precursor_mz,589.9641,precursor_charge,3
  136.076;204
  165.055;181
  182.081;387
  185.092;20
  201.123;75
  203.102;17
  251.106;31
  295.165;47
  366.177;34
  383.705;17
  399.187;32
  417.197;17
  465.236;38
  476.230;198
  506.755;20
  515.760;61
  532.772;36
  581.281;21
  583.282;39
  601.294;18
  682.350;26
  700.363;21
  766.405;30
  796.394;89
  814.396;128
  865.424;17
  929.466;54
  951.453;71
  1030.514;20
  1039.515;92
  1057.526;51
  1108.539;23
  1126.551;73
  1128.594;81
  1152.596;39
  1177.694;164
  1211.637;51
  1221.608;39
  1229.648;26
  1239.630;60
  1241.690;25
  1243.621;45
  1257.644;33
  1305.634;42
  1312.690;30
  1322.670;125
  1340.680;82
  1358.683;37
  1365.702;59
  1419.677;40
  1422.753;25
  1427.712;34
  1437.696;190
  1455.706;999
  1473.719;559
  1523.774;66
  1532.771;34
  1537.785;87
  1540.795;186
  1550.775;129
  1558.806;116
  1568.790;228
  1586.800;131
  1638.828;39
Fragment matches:
136.076 immonium Y
182.081 y(1)
201.123 int SL
203.102 a(2)
295.165 y(2)
417.197 int DSLT
583.282 b(5)-H2O
601.294 b(5)
682.350 b(6)-H2O
700.363 b(6)
796.394 b(7)-H2O
1039.515 b(9)-H2O
1057.526 b(9)
1126.551 b(10)-H2O
1229.648 a(11)
1239.630 b(11)-H2O
1257.644 b(11)
1340.680 b(12)-H2O
1358.683 b(12)
1422.753 y(12)
1455.706 b(13)-H2O
1473.719 b(13)
1537.785 y(13)
1558.806 a(14)
1568.790 b(14)-H2O
1586.800 b(14)
1638.828 y(14)
Sequences that fit:
1. ETDVRVNKDSLTDLY (0.99)
Modified residues: none
Molecular formula: C75H122N20O29
Calculated mass: 1766.8687 Da
Matched intensity: 60%
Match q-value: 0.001
From protein: Ashwin (C2orf49, Q9BVC5)
Residues: 39-53
Order not shown by the fragments: V4-R5, N7-D9, S10-L11

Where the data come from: Source organism: Homo sapiens. Conditions of this sample: strain: C8166; material: T cell line cells; treatment: uninfected; extract: HLA class I-bound peptides (W6/32 immunoprecipitation). The peptides were not produced by a protease digestion step. Instrument used: Orbitrap Fusion Lumos.